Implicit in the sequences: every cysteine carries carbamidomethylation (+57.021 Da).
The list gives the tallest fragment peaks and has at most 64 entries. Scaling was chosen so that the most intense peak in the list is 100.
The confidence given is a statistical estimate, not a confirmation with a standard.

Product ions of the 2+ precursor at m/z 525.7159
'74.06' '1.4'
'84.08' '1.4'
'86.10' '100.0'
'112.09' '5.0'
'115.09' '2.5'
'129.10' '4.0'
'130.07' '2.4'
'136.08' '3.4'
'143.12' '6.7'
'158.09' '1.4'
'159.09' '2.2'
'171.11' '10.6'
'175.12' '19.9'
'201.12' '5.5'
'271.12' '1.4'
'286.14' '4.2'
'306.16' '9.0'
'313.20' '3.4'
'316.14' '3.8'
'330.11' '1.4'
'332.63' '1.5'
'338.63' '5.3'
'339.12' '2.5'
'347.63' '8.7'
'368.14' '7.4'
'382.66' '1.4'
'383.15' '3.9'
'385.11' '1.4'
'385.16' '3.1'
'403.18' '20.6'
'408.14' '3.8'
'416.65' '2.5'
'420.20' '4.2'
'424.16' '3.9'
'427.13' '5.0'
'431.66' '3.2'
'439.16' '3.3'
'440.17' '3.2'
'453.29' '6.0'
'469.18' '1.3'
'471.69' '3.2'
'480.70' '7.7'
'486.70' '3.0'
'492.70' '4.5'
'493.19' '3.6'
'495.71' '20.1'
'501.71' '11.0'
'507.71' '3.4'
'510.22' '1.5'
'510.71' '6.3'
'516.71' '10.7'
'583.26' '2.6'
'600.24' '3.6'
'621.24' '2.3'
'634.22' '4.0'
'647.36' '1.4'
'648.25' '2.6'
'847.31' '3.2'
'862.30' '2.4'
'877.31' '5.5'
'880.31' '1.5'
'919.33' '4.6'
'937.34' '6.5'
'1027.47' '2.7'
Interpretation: no reliable match

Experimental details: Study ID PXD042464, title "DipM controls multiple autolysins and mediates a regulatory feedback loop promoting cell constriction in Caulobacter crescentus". Sample source (organism): Caulobacter vibrioides. Experimental condition: strain: NA1000 derivative; material: cells; extract: anti-FLAG co-immunoprecipitation after formaldehyde crosslinking. Proteins were subjected to digestion with trypsin. The peptide ions were fragmented by HCD; the mass spectrometer was Q Exactive Plus.